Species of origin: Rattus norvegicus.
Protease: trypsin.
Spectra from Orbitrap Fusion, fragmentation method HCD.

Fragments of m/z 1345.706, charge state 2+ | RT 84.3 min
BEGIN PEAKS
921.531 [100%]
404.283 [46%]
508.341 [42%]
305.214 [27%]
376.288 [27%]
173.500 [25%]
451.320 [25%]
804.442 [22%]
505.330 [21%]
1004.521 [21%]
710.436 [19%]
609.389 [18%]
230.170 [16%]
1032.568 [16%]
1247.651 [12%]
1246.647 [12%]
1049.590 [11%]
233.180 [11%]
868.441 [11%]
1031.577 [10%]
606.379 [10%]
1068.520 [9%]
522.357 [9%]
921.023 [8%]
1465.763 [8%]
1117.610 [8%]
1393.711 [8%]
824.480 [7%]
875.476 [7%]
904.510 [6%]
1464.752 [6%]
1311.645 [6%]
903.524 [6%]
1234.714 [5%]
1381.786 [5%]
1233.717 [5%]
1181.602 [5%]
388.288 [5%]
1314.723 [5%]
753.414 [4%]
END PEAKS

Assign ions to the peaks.
y1 +K[TMTpro] (451.320) | y2 +G (508.341) | y3 +T (609.389) | y4 +T (710.436) | y5 +N (824.480) | y6 +P (921.531) | y7 +Q (1049.590) | y9 +AI (1233.717) | b1 +[TMTpro]-V (404.283) | b2 +T (505.330) | b3 +T (606.379) | b4 +M[Oxidation] (753.414) | b5 +D (868.441) | b7 +AE (1068.520) | b8 +L (1181.602) | y6-18 (903.524) | y6-17 (904.510) | y7-18 (1031.577) | y7-17 (1032.568) | b5-64 (804.442) | b6-64 (875.476) | b7-64 (1004.521) | b8-64 (1117.610) | b9-64 (1246.647) | b10-64 (1393.711) | b11-64 (1464.752) | a1 (376.288) | tag ion (305.214) | y9 13C (1234.714) | b9-64 13C (1247.651) | b11-64 13C (1465.763)

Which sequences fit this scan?
[TMTpro]-VTTM[Oxidation]DAELEFAIQPNTTGK[TMTpro]
Estimated confidence: 99%
Lower-ranked matches: -